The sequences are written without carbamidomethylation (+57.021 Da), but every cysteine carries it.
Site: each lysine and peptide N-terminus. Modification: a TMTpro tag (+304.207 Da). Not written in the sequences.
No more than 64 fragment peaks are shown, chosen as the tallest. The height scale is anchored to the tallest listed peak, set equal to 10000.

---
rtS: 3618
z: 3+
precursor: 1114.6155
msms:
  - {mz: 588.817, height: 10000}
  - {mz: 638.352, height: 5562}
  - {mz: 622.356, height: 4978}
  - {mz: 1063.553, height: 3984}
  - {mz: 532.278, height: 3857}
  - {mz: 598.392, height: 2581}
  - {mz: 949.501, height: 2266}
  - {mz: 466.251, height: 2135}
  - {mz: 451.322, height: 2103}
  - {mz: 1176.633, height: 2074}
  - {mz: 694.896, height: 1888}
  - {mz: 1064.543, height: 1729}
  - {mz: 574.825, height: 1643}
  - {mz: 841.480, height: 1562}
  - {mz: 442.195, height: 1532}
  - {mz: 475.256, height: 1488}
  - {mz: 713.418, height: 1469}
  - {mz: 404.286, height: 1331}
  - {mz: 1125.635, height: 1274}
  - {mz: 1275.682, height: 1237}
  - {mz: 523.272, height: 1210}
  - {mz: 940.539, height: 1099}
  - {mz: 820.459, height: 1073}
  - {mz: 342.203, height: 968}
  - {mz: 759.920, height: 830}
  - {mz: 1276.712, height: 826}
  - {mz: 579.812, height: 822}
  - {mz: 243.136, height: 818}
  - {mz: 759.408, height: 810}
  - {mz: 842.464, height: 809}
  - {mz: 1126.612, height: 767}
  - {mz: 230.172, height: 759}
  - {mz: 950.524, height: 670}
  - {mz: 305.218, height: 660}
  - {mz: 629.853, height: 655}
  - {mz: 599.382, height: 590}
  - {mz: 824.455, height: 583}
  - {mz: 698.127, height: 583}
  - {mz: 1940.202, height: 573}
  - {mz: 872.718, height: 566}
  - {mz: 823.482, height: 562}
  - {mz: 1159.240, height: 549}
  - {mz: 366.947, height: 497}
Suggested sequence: VSMPTENIVLEVAVLSTEGQVQDFK
Match probability: 99%
Next best: none in contention
PTMs: only the fixed ones
Calculated monoisotopic mass: 3340.8085 Da
Mass error: +4.8 ppm
Explained intensity: 43%
Backbone bonds with an ion: 13 of 24
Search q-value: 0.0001
Source protein: Adhesion G protein-coupled receptor L2 (Adgrl2, Q8JZZ7)
Position in protein: 665-689
Protein's organism: Mus musculus
Precursor neutral mass: 3340.825 Da
Marked peaks:
305.218 tag ion
342.203 VLE internal
404.286 b1
442.195 PTEN internal
451.322 y1
598.392 y2
622.356 b3
713.418 y3
820.459 b5
824.455 y4-NH3
841.480 y4
940.539 y5
949.501 b6
1063.553 b7
1125.635 y7
1176.633 b8
1275.682 b9

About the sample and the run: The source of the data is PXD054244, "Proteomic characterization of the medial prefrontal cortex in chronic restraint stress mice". The sample derives from Mus musculus. The protein sample was treated with trypsin for digestion. Instrument = Orbitrap Fusion Lumos.